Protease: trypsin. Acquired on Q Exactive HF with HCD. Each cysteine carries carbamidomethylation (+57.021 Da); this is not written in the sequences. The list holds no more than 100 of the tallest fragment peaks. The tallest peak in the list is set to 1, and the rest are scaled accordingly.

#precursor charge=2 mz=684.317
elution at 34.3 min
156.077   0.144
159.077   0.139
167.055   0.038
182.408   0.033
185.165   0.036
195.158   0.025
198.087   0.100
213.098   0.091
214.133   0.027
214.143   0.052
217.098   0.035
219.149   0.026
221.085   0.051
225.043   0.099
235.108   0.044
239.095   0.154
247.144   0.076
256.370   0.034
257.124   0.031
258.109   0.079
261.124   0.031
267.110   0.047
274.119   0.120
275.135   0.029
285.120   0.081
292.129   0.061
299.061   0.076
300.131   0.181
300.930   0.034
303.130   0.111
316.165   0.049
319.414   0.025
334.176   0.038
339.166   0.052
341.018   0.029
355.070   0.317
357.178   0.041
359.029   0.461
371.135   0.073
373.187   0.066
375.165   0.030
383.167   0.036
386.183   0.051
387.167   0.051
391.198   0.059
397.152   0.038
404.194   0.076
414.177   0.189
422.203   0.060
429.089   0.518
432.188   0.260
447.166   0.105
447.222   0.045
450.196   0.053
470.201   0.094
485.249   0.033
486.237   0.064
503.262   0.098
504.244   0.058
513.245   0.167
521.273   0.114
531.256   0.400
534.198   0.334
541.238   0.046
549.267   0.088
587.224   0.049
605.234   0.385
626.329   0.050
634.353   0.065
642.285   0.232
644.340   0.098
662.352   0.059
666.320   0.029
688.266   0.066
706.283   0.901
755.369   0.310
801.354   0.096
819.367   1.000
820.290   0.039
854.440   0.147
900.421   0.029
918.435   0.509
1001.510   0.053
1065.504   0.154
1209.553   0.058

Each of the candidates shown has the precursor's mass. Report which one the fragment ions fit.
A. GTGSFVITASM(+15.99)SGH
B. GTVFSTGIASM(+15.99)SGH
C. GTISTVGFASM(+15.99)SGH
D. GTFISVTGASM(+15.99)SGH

A (GTGSFVITASM(+15.99)SGH). In terms of matched b and y ions, the counts are 16 for A, 8 for B, 8 for C and 8 for D.

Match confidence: 0.99
Ions assigned: 156.077 (y1); 159.077 (b2); 198.087 (b3-H2O); 213.098 (y2); 217.098 (int. SF-H2O); 219.149 (int. FV-CO); 235.108 (int. SF); 247.144 (int. FV); 274.119 (int. GSF-H2O); 275.135 (a4); 285.120 (b4-H2O); 292.129 (int. GSF); 300.131 (y3); 303.130 (b4); 316.165 (int. SFV-H2O); 334.176 (int. SFV); 383.167 (y4-CH4SO); 391.198 (int. GSFV); 422.203 (a5); 432.188 (b5-H2O); 447.166 (y4); 450.196 (b5); 470.201 (y5-CH4SO); 521.273 (a6); 531.256 (b6-H2O); 534.198 (y5); 541.238 (y6-CH4SO); 549.267 (b6); 587.224 (y6-H2O); 605.234 (y6); 634.353 (a7); 642.285 (y7-CH4SO); 644.340 (b7-H2O); 662.352 (b7); 688.266 (y7-H2O); 706.283 (y7); 755.369 (y8-CH4SO); 801.354 (y8-H2O); 819.367 (y8); 854.440 (y9-CH4SO); 900.421 (y9-H2O); 918.435 (y9); 1001.510 (y10-CH4SO); 1065.504 (y10); 1209.553 (y12)